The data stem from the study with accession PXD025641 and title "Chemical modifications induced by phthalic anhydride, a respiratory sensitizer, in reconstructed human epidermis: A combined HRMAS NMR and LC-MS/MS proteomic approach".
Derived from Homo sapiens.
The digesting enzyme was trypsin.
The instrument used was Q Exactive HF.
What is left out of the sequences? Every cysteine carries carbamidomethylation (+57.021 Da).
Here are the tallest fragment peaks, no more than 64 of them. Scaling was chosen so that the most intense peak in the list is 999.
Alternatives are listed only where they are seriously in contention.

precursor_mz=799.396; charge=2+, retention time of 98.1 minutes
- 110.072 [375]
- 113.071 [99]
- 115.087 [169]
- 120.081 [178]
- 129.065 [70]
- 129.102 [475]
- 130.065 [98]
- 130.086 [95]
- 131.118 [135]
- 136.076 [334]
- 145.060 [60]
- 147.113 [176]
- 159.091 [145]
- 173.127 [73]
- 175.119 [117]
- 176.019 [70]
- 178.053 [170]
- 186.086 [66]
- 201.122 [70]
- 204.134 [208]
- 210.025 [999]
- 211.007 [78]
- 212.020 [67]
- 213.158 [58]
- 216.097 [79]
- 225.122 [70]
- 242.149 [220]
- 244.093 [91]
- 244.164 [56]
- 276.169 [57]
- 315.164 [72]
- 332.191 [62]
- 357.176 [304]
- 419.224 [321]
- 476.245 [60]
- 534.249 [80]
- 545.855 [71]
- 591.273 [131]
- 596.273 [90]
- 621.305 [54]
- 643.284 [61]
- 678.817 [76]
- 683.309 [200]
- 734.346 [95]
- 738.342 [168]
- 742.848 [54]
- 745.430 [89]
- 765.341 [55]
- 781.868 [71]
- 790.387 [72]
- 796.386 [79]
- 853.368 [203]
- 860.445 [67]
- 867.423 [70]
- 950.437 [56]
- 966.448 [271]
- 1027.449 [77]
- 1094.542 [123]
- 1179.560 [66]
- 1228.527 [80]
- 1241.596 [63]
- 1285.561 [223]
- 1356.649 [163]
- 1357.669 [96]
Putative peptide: LQDFKLDFGN(deam)SQGK, probability 99%
Mods: deamidation on N10 | Monoisotopic mass: 1596.7784 Da | Explained intensity: 45% | Bonds covered: 13 of 13 | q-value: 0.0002 | Protein match: Gamma-glutamylcyclotransferase (GGCT, O75223) | Location: 46-59 | Protein's organism: Homo sapiens | Measured neutral mass: 1596.777 Da | Order not fixed by the main ion series: none
Marked peaks:
- 110.072 [375] ?
- 113.071 [99] ?
- 115.087 [169] ?
- 120.081 [178] imm(F)
- 129.065 [70] ?
- 129.102 [475] y(1)-H2O
- 130.065 [98] ?
- 130.086 [95] y(1)-NH3
- 131.118 [135] ?
- 136.076 [334] ?
- 145.060 [60] ?
- 147.113 [176] y(1)
- 159.091 [145] ?
- 173.127 [73] ?
- 175.119 [117] ?
- 176.019 [70] ?
- 178.053 [170] ?
- 186.086 [66] ?
- 201.122 [70] ?
- 204.134 [208] y(2)
- 210.025 [999] ?
- 211.007 [78] ?
- 212.020 [67] ?
- 213.158 [58] ?
- 216.097 [79] ?
- 225.122 [70] b(2)-NH3
- 242.149 [220] b(2)
- 244.093 [91] ?
- 244.164 [56] ?
- 276.169 [57] ?
- 315.164 [72] y(3)-NH3
- 332.191 [62] y(3)
- 357.176 [304] b(3)
- 419.224 [321] y(4)
- 476.245 [60] ?
- 534.249 [80] y(5)
- 545.855 [71] ?
- 591.273 [131] y(6)
- 596.273 [90] ?
- 621.305 [54] y(11)²⁺
- 643.284 [61] ?
- 678.817 [76] y(12)²⁺
- 683.309 [200] ?
- 734.346 [95] y(13)-NH3²⁺
- 738.342 [168] y(7)
- 742.848 [54] y(13)²⁺
- 745.430 [89] b(6)
- 765.341 [55] ?
- 781.868 [71] ?
- 790.387 [72] p-H2O²⁺
- 796.386 [79] ?
- 853.368 [203] y(8)
- 860.445 [67] b(7)
- 867.423 [70] ?
- 950.437 [56] ?
- 966.448 [271] y(9)
- 1027.449 [77] ?
- 1094.542 [123] y(10)
- 1179.560 [66] b(10)
- 1228.527 [80] ?
- 1241.596 [63] y(11)
- 1285.561 [223] ?
- 1356.649 [163] y(12)
- 1357.669 [96] ?